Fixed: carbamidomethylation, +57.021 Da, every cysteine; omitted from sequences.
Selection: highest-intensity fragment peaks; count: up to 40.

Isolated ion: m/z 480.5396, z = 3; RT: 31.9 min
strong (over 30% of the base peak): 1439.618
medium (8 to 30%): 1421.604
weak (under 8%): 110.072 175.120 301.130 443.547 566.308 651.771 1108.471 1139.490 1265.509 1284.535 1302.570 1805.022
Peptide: HYQINQQWER with a calcium ion in place of two protons (+37.947 Da) (unlocalised)
Estimated confidence: 0.40
Alternatives: something unlisted - 0.60
Precursor neutral mass: 1438.597 Da
Fragment annotation:
- 110.072: H immonium
- 175.120: y1
- 301.130: b2
- 651.771: y9²⁺
- 1139.490: y8
- 1265.509: b9
- 1284.535: y9-H2O
- 1302.570: y9
- 1439.618: prec

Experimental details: The study covers Pan troglodytes and Pongo pygmaeus. The sample: material: seminal plasma. The peptides result from digestion with trypsin. MS used: Orbitrap Fusion.